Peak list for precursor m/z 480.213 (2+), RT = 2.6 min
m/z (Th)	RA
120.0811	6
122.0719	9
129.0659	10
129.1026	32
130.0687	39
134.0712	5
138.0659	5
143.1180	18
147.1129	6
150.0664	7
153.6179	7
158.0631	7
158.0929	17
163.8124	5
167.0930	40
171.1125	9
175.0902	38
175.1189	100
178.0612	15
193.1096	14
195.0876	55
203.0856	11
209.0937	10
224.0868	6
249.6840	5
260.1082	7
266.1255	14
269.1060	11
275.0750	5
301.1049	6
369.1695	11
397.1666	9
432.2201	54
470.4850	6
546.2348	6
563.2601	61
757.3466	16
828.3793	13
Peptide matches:
  MAGHMGAER	very strong
Formula: C37H62N14O12S2
Theoretical neutral mass: 958.4113 Da
Cleavages seen: 6 of 8
Residues the ladder does not order: G6-E8
Annotated peaks:
175.1189 y1
563.2601 y5
195.0876 internal GH
432.2201 y4
167.0930 internal GH-CO
175.0902 a2
158.0929 y1-NH3
757.3466 y7
266.1255 internal AGH
828.3793 y8
269.1060 internal HM
369.1695 a4
203.0856 b2
129.0659 internal AG
397.1666 b4
260.1082 b3
546.2348 y5-NH3

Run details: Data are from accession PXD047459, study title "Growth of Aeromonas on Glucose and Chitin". Species listed for the study: Aeromonas bestiarum and Aeromonas rivuli. Sample conditions: strain: DSM 13956; material: culture supernatant (secretome); medium: M9 minimal medium with amorphous chitin 0.5 g/L. Digestion protease: trypsin. The fragmentation method was HCD, and the measurements were made on Q Exactive HF.